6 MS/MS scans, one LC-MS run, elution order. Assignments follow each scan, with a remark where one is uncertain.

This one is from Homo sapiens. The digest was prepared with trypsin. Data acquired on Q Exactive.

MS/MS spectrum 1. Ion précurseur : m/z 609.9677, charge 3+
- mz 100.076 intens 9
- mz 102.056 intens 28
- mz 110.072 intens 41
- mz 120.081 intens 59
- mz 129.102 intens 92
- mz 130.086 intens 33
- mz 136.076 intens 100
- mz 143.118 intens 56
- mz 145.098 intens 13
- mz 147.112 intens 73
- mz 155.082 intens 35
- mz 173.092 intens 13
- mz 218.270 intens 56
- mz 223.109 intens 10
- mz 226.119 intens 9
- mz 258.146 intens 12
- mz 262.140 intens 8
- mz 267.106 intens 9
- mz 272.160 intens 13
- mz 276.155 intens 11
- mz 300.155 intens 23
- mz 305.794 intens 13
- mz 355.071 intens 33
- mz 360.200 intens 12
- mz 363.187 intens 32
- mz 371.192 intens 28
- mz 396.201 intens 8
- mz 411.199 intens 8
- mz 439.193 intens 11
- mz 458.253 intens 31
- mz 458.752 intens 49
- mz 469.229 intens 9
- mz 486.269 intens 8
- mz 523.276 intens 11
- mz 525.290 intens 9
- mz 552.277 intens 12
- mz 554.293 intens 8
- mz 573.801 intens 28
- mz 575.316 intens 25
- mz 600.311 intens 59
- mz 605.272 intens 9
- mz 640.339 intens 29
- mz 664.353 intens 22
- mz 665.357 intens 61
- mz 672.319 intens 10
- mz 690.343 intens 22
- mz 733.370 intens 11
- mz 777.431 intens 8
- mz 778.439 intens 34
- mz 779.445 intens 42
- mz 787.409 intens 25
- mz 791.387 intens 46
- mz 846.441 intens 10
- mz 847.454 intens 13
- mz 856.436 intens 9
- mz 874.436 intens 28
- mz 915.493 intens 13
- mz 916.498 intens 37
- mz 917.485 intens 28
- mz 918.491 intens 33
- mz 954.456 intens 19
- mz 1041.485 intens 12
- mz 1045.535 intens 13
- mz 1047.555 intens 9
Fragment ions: y1 (147.112), y2 (262.140), y5 (575.316), y6 (690.343), y7 (791.387), y7²⁺ (396.201), y8 (954.456), y9 (1041.485), b5 (486.269), b7 (640.339), b8 (787.409), b9 (874.436), y1-H2O (129.102), y1-NH3 (130.086), b9-H2O (856.436), int APG (226.119), Imm-F (120.081), Imm-Y (136.076)
Ranked matches:
  KTGQAPGFSYTDANKN[Deamidated]K [fairly confident]
Chemical formula: C79H122N22O28

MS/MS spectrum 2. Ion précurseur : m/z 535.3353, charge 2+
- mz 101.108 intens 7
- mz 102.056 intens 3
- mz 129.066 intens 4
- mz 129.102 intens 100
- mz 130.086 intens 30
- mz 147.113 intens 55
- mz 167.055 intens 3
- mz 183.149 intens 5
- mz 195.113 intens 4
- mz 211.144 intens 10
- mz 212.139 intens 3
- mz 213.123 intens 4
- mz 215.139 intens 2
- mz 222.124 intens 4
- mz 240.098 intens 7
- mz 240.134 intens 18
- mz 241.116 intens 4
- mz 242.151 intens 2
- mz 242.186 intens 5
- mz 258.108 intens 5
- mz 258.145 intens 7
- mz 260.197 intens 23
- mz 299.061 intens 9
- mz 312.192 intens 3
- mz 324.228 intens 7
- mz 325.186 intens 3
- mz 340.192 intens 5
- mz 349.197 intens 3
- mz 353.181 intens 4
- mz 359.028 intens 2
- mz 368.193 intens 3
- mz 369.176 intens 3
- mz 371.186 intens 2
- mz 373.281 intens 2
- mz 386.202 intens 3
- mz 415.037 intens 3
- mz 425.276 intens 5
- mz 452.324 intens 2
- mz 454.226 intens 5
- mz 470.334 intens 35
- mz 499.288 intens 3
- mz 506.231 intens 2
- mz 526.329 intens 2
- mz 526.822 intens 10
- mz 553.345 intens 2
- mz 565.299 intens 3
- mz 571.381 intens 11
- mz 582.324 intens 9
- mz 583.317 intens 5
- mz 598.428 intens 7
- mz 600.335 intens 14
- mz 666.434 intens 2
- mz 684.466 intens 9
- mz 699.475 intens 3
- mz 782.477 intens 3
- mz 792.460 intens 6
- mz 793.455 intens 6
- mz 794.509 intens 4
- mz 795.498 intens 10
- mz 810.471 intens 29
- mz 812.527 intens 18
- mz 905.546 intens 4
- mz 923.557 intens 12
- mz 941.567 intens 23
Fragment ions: y1 (147.113), y2 (260.197), y3 (373.281), y4 (470.334), y5 (571.381), y6 (684.466), y7 (812.527), y8 (941.567), b2 (258.145), b3 (386.202), b4 (499.288), b5 (600.335), b6²⁺ (349.197), b7 (810.471), b8 (923.557), y1-H2O (129.102), y1-NH3 (130.086), y2-H2O (242.186), y4-H2O (452.324), y7-H2O (794.509), y7-NH3 (795.498), b2-H2O (240.134), b2-NH3 (241.116), b3-H2O (368.193), b3-NH3 (369.176), b5-H2O (582.324), b6-H2O²⁺ (340.192), b7-H2O (792.460), b8-H2O (905.546), a1 (101.108), a7 (782.477), precursor-H2O²⁺ (526.329), precursor-NH3²⁺ (526.822), int PL-CO (183.149), int PL (211.144), int LT (215.139), int EQ-H2O (240.098), int QL (242.151), int EQ (258.108), int LTP (312.192), int PLI (324.228), int LTPL (425.276), Imm-E (102.056)
Ranked matches:
  KEQLTPLIK [confident]
Chemical formula: C49H88N12O14; Cleavage: one end was not made by the enzyme

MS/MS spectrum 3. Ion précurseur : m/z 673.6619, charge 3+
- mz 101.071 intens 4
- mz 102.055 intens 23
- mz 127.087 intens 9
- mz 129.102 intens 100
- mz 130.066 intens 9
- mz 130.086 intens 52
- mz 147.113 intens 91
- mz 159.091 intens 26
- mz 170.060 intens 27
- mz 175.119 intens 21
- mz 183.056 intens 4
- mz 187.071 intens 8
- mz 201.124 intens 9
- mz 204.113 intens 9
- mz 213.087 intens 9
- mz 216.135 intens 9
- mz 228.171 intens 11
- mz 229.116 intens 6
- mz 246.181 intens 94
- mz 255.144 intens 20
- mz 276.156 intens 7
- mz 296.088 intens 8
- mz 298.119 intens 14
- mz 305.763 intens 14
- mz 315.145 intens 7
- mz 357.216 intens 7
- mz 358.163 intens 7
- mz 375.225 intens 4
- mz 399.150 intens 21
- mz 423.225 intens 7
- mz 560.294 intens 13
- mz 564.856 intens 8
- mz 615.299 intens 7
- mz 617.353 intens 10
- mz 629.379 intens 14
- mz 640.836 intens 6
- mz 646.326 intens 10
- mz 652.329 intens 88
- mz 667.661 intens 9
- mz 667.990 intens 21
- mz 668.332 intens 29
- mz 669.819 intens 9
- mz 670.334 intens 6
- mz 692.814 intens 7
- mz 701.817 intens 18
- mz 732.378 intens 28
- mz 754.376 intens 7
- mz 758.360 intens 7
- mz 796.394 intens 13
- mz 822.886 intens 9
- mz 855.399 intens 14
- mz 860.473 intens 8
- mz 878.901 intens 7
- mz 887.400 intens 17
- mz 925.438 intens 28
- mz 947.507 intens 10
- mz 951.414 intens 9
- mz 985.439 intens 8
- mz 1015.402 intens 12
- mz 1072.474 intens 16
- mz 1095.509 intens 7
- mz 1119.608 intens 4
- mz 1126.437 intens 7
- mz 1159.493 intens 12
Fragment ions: y1 (147.113), y2 (246.181), y3 (375.225), y5 (617.353), y6 (732.378), y7 (860.473), y8 (947.507), y12²⁺ (754.376), b2 (213.087), b4 (399.150), b6 (668.332), b7 (796.394), b8 (925.438), b9 (1072.474), b12²⁺ (701.817), b13²⁺ (758.360), b14²⁺ (822.886), b15²⁺ (887.400), y1-H2O (129.102), y1-NH3 (130.086), y2-H2O (228.171), y3-H2O (357.216), b10-CH4SO (1095.509), b12-H2O²⁺ (692.814), a1 (102.055), precursor-CH4SO³⁺ (652.329), precursor-H2O³⁺ (667.661), precursor-NH3³⁺ (667.990), int EG (187.071), int DL-CO (201.124), int SK (216.135), int DL (229.116), int DLE (358.163), Imm-Q (101.071)
Ranked matches:
  ET[Dehydrated]EGLRQEM[Oxidation]SKDLEEVK [doubtful]
  ETE[Dehydrated]GLRQEM[Oxidation]SKDLEEVK [doubtful]
  E[Dehydrated]TEGLRQEM[Oxidation]SKDLEEVK [doubtful]
  ETEGLRQE[Dehydrated]M[Oxidation]SKDLEEVK [doubtful]

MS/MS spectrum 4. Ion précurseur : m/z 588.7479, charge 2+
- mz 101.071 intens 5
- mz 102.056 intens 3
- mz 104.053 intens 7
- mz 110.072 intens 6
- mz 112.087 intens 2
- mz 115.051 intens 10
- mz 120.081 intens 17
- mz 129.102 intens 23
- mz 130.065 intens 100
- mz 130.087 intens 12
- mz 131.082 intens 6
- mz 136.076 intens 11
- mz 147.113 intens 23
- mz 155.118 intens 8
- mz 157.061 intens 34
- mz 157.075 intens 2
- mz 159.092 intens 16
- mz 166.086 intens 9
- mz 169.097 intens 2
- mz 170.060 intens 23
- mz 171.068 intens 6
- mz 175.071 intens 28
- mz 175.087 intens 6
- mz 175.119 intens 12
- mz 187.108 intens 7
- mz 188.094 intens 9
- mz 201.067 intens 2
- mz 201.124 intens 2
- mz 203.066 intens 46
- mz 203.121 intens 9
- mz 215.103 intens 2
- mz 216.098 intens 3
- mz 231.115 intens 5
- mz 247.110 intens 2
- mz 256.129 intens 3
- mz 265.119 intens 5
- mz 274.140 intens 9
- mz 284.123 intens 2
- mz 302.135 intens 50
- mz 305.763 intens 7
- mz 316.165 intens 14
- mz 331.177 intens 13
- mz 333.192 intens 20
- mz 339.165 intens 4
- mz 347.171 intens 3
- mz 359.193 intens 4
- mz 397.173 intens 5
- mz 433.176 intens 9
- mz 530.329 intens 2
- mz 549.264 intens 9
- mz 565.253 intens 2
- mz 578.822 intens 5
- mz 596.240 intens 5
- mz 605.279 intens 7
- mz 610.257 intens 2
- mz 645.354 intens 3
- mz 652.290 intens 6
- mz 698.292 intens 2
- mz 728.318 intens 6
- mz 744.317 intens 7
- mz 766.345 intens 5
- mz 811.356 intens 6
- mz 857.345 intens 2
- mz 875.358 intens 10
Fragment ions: nothing assigned
Ranked matches: unassigned

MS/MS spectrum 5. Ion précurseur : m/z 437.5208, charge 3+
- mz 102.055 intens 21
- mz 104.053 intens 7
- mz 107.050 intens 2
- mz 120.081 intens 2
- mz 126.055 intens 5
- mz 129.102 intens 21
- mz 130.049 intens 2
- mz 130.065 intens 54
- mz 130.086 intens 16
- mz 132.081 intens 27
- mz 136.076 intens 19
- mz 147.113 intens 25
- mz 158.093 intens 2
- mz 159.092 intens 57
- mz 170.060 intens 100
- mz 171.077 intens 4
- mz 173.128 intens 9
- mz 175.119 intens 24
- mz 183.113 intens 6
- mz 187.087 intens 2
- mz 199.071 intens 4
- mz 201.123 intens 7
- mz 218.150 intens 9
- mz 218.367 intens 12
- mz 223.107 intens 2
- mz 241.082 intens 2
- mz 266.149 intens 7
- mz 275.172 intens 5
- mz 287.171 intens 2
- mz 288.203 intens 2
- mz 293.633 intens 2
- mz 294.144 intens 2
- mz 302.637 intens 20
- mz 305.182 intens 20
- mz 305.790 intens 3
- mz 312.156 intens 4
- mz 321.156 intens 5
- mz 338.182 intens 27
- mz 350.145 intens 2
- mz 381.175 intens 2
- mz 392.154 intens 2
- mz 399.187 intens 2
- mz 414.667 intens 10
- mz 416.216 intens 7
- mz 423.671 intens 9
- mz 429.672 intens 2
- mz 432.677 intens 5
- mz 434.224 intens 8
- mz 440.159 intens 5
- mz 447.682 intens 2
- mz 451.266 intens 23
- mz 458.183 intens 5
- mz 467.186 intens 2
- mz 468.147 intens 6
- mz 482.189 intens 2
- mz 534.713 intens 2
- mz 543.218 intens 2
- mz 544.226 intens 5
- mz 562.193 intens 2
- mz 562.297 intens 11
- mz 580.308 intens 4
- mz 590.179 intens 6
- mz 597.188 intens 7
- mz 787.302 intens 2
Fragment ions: y1 (147.113), y2 (218.150), y3 (305.182), y4 (458.183), y7²⁺ (447.682), y1-H2O (129.102), y1-NH3 (130.086), y2-NH3 (201.123), y3-H2O (287.171), y8-H2O²⁺ (482.189), b2-H2O (199.071), b3-H2O (312.156), b4-H2O (399.187), a1 (102.055), int SYWE[Cation:Al] (590.179), Imm-Y (136.076), Imm-W (159.092)
Ranked matches:
  ESLSSYWESAK + an aluminium ion in place of three protons (+23.958 Da) (site open) [fairly confident]

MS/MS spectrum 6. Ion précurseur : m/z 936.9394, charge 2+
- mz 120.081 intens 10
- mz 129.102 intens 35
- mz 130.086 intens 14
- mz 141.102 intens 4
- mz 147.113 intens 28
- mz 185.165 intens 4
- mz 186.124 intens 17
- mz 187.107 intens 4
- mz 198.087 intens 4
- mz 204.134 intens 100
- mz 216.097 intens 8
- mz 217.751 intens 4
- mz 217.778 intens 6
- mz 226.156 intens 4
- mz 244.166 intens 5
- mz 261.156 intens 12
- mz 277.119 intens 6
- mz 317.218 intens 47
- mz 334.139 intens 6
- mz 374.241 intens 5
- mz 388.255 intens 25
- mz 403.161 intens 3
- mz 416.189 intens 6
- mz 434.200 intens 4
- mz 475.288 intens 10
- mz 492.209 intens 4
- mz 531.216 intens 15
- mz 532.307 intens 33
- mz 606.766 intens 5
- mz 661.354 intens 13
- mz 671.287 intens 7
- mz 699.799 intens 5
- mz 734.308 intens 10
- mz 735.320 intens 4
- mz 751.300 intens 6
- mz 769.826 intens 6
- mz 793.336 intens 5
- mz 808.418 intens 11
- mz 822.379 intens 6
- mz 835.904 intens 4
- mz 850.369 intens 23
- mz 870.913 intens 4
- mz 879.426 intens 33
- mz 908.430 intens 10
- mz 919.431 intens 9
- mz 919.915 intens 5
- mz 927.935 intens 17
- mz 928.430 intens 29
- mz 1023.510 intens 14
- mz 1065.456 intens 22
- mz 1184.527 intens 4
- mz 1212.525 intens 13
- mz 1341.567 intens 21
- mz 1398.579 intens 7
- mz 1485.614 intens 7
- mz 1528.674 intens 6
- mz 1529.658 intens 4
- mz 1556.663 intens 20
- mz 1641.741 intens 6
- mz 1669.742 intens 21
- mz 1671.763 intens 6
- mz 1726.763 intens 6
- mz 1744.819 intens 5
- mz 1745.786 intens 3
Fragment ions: y1 (147.113), y2 (204.134), y3 (317.218), y4 (388.255), y5 (475.288), y6 (532.307), y7 (661.354), y8 (808.418), y10 (1023.510), y15²⁺ (835.904), y16²⁺ (879.426), b4 (416.189), b6 (751.300), b7 (850.369), b9 (1065.456), b10 (1212.525), b10²⁺ (606.766), b11 (1341.567), b11²⁺ (671.287), b12 (1398.579), b12²⁺ (699.799), b13 (1485.614), b14 (1556.663), b15 (1669.742), b16 (1726.763), y1-H2O (129.102), y1-NH3 (130.086), y2-H2O (186.124), y2-NH3 (187.107), y16-NH3²⁺ (870.913), b13-H2O²⁺ (734.308), b14-H2O²⁺ (769.826), a10 (1184.527), a14 (1528.674), a15 (1641.741), precursor-H2O²⁺ (927.935), precursor-NH3²⁺ (928.430), int SQ-H2O (198.087), int SQ (216.097), int FE (277.119), int FEG (334.139), int SQFE (492.209), Imm-F (120.081)
Ranked matches:
  DSGRD[Carbamidomethyl]YVSQFEGSALGK [tentative]